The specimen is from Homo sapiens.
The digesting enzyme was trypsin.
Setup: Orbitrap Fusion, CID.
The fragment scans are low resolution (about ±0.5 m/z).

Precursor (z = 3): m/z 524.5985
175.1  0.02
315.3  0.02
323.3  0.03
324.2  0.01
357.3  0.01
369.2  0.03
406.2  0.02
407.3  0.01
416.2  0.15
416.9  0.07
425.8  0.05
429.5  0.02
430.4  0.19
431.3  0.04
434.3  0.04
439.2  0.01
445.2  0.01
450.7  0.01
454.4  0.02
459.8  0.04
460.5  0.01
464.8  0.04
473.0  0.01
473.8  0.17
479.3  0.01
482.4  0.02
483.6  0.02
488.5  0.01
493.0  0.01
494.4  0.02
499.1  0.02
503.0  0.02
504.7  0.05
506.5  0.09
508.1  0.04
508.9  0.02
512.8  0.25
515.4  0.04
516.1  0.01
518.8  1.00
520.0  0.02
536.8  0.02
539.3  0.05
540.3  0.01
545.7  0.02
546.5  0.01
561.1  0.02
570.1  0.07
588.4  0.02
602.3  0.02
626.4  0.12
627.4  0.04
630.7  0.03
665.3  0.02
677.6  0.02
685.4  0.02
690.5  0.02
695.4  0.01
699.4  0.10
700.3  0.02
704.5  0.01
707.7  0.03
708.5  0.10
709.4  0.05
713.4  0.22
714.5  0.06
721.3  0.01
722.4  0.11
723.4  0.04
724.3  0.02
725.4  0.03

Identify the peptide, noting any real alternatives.
[+304.2071]-ESGSGHSSGLGHR 0.99

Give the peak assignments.
175.1: y1 | 369.2: y3 | 406.2: a1 | 425.8: y8++ | 430.4: b6++ | 434.3: b1 | 473.8: b7++ | 518.8: precursor-H2O+++ | 539.3: y5 | 540.3: y5 iso1 | 602.3: b10++ | 626.4: y6 | 627.4: y6 iso1 | 699.4: b12++ | 713.4: y7 | 714.5: y7 iso1 | 722.4: b5 | 723.4: b5 iso1